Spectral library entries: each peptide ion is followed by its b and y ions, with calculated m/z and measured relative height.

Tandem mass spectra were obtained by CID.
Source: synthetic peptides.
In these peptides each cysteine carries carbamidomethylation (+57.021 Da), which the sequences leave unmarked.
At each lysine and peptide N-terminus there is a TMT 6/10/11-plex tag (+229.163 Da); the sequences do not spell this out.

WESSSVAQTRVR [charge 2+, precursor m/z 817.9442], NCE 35
416.250 0.25 (b1)
545.292 1.00 (b2)
545.802 0.31 (y10^2)
610.323 0.06 (y11^2)
632.324 0.19 (b3)
659.395 0.19 (y5)
681.354 0.19 (b10^2)
719.356 0.12 (b4)
730.432 0.69 (y6)
806.388 0.38 (b5)
829.500 0.12 (y7)
905.457 0.31 (b6)
916.532 0.12 (y8)
976.494 0.19 (b7)
1090.596 0.50 (y10)
1104.552 0.19 (b8)
1361.701 0.12 (b10)
1460.770 0.38 (b11)

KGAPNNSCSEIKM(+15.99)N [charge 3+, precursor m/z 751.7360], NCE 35
358.247 0.50 (b3^2)
463.795 0.50 (b5^2)
520.816 1.00 (b6^2)
564.332 0.75 (b7^2)
637.354 0.50 (y3)
644.450 1.00 (b2)
687.864 1.00 (b9^2)
715.487 1.00 (b3)
808.927 1.00 (b11^2)
966.513 0.25 (y6)
987.556 0.50 (b12^2)
1040.625 0.75 (b6)

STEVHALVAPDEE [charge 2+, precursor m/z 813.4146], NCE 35
277.103 0.02 (y2)
392.130 0.14 (y3)
418.250 0.01 (b2)
427.732 0.23 (b6^2)
484.274 0.30 (b7^2)
489.183 0.68 (y4)
490.738 0.01 (y9^2)
533.808 0.36 (b8^2)
547.292 0.09 (b3)
560.220 0.56 (y5)
569.327 0.27 (b9^2)
617.853 0.04 (b10^2)
646.361 0.12 (b4)
659.288 0.05 (y6)
675.367 0.19 (b11^2)
739.888 0.46 (b12^2)
772.372 0.08 (y7)
783.420 0.24 (b5)
843.409 0.04 (y8)
854.457 0.22 (b6)
967.541 0.31 (b7)
980.468 0.03 (y9)
1066.609 0.91 (b8)
1079.537 0.03 (y10)
1137.646 1.00 (b9)

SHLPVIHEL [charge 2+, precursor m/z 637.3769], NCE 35
332.703 0.01 (b4^2)
382.237 0.07 (b5^2)
398.203 0.20 (y3)
438.779 0.08 (b6^2)
454.261 0.04 (b2)
507.308 0.32 (b7^2)
511.287 0.06 (y4)
567.345 0.24 (b3)
571.830 1.00 (b8^2)
610.356 0.01 (y5)
707.409 0.11 (y6)
763.466 0.17 (b5)
820.493 0.02 (y7)
876.550 0.48 (b6)
1013.609 0.02 (b7)